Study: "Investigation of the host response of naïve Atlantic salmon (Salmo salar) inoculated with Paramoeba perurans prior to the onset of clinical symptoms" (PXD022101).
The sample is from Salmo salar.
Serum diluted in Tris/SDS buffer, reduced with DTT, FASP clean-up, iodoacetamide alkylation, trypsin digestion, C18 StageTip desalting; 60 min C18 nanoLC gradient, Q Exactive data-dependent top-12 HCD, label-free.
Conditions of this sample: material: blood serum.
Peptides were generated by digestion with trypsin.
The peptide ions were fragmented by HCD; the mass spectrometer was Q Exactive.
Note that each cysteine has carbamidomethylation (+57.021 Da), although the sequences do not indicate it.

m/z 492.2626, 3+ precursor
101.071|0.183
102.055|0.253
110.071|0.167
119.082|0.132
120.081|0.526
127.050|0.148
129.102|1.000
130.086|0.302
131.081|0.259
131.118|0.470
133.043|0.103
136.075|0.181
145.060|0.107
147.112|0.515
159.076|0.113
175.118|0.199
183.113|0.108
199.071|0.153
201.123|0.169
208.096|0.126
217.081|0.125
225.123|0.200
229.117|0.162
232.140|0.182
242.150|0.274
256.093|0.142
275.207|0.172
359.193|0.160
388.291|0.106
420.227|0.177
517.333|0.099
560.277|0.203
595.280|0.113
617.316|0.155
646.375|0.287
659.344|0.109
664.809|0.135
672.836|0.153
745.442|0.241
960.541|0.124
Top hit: LQGSESQVEELKK
Confidence: high
Formula: C62H107N17O24; Taxon: Salmo salar; Neutral mass: 1473.766 Da; Order taken from the database: L1-Q2, G3-E5, S6-Q7
Ion assignments: 101.071 = immonium Q; 102.055 = immonium E; 129.102 = y1-H2O+; 130.086 = y1-NH3+; 147.112 = y1+; 225.123 = b2-NH3+; 242.150 = b2+; 275.207 = y2+; 388.291 = y3+; 517.333 = y4+; 617.316 = y11++; 646.375 = y5+; 672.836 = y12-NH3++; 745.442 = y6+; 960.541 = y8+